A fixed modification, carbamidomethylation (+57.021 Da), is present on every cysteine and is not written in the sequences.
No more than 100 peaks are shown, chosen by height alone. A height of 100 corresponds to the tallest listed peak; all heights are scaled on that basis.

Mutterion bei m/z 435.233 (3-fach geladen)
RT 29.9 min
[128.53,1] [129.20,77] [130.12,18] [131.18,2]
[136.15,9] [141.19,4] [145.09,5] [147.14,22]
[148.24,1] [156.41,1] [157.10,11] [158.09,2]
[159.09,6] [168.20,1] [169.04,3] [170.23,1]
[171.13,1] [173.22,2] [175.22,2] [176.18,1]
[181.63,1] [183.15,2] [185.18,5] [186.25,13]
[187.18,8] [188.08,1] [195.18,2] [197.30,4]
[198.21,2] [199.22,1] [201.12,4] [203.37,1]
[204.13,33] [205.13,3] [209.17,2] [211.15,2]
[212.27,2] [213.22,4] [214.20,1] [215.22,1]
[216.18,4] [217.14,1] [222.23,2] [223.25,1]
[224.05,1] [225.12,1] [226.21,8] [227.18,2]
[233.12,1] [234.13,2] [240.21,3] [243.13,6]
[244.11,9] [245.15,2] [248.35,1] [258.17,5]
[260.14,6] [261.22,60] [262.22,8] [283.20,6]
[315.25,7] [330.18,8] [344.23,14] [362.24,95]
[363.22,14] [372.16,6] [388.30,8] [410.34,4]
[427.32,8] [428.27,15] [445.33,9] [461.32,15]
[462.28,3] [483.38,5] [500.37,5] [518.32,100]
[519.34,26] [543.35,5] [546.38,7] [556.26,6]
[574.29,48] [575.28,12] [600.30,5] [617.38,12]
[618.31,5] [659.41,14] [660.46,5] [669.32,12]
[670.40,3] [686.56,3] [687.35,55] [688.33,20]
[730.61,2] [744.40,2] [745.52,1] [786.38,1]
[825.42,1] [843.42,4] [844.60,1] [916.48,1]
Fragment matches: 147.14 y1+ +K, 204.13 y2+ +G, 261.22 y3+ +G, 362.24 y4+ +T, 461.32 y5+ +V, 518.32 y6+ +G, 617.38 y7+ +V, 145.09 b2+ +SG, 260.14 b3+ +D, 388.30 b4+ +K, 445.33 b5+ +G, 574.29 b6+ +E, 687.35 b7+ +L, 843.42 b9+ +VG, 129.20 y1-H2O+, 244.11 y3-NH3+, 500.37 y6-H2O+, 428.27 b5-NH3+, 556.26 b6-H2O+, 669.32 b7-H2O+, 659.41 a7+, 344.23 b7++ or y4-H2O+, 363.22 y4+ 13C, 462.28 y5+ 13C, 519.34 y6+ 13C, 575.28 b6+ 13C, 618.31 y7+ 13C, 670.40 b7-H2O+ 13C, 688.33 b7+ 13C, 844.60 b9+ 13C
Assignment: SGDKGELVGVTGGK
Probability correct: 0.99
PTMs: none
Elemental formula: C54H94N16O21
Monoisotopic mass: 1302.6779 Da
Bond coverage: 12 of 13
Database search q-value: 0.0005
From protein: GldK (pkn1_2, A0A1G5KD68)
Residues: 20-33
Residues the ladder does not order: S1-G2

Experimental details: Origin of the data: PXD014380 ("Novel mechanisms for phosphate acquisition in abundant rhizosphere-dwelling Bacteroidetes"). Organism: Flavobacterium sp. 316. Experimental condition: strain: DSM2064 (UW101); treatment: phosphate replete; dose: 1.4 mM KH2PO4; medium: Minimal A medium with glucose. Digestion enzyme: trypsin. The spectra were recorded on Orbitrap Fusion ETD. Low-resolution MS/MS; allow 0.5 m/z on fragment masses.